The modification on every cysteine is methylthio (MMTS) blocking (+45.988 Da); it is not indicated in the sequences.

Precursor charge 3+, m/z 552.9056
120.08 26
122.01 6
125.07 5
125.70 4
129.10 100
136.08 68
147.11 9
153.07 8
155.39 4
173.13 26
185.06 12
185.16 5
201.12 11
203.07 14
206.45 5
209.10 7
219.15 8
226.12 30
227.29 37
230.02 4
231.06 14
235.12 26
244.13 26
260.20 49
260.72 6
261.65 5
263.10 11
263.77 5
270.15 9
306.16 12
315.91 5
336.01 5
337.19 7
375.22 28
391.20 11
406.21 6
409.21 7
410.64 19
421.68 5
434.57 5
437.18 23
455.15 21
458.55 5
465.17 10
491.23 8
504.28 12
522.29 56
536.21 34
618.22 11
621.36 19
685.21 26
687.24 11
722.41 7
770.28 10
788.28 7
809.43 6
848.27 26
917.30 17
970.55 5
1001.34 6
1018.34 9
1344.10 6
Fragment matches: y2 = 260.20, y3 = 375.22, y4 = 522.29, y4++ = 261.65, y5 = 621.36, y6 = 722.41, b2 = 231.06, b4 = 465.17, b5 = 536.21, b6 = 685.21, b7 = 848.27, y4-H2O = 504.28, b8-H2O = 917.30, b9-H2O = 1018.34, a2 = 203.07, a4 = 437.18, internal TV-CO = 173.13, internal TV = 201.12, internal HA = 209.10, internal PH = 235.12, internal DK = 244.13, internal FD = 263.10, internal PHA = 306.16, internal FDK = 391.20, internal PHAC = 455.15, internal PHACY = 618.22, imm. F = 120.08, imm. Y = 136.08
Peptide: DDPHACYSTVFDKL - near certain
Mods: only the fixed ones
Elemental formula: C72H105N17O24S2
Precursor mass error: -0.6 ppm
Matched intensity: 61%
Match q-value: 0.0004
Species: Bos taurus
Precursor neutral mass: 1655.695 Da
Cleavage: one end was not made by the enzyme
Residues whose order the peaks leave open: P3-H4, K13-L14

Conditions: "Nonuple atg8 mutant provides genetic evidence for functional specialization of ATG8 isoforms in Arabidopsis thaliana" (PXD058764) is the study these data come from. Taxonomy: Arabidopsis thaliana. Experimental condition: strain: Col-0; material: seedlings, 7-day-old; extract: streptavidin pull-down of biotinylated proteins, on-bead trypsin digest. Peptides were produced with trypsin as the protease. Mass spectrometer Orbitrap Exploris 480, fragmentation HCD.